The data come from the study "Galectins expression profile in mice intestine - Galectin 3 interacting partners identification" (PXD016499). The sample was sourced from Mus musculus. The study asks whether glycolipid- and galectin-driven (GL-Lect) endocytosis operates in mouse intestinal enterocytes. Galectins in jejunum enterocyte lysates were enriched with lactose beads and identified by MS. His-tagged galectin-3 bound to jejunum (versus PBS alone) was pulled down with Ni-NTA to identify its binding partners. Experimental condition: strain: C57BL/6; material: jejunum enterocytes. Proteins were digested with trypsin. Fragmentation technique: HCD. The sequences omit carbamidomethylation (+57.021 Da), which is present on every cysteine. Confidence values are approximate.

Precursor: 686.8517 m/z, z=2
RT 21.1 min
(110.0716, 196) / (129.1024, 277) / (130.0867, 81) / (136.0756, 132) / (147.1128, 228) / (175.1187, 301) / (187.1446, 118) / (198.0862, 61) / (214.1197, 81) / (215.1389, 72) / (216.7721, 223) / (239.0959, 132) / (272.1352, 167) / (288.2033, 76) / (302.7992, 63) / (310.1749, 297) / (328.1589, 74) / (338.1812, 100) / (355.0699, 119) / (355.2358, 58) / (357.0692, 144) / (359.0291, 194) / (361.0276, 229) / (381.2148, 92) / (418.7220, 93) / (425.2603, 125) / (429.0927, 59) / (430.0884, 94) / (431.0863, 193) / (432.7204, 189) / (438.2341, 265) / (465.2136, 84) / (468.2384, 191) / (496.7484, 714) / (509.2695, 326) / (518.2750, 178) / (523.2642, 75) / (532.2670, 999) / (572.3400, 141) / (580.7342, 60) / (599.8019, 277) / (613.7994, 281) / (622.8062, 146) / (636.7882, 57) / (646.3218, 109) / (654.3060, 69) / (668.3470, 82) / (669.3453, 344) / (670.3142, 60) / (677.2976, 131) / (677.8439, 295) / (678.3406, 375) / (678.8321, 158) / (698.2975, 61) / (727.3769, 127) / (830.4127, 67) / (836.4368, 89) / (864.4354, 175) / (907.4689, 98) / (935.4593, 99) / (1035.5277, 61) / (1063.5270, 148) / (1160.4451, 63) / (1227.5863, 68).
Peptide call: RDLTGPSHAGAYK (99%)
Precursor error: -0.5 ppm | Matched intensity: 62% | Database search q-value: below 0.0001 | Protein match: D-glutamate cyclase, mitochondrial (Dglucy, Q8BH86) | Organism: Mus musculus | Measured neutral mass: 1371.689 Da | Stretches of unproven order: R1-D2, L3-G5, P6-S7
Matched peaks:
immonium H: 110.0716
y1-H2O: 129.1024
y1-NH3: 130.0867
immonium Y: 136.0756
y1: 147.1128
int(LT-CO): 187.1446
int(LT): 215.1389
b2: 272.1352
y2: 310.1749
y3: 381.2148
b8++: 432.7204
y4: 438.2341
b9++: 468.2384
b10++: 496.7484
y5: 509.2695
b11-H2O++: 523.2642
b11++: 532.2670
y12-H2O++: 599.8019
b12++: 613.7994
y6: 646.3218
precursor-H2O++: 677.8439
precursor-NH3++: 678.3406
b7: 727.3769
y8: 830.4127
a8: 836.4368
b8: 864.4354
a9: 907.4689
b9: 935.4593
a11: 1035.5277
b11: 1063.5270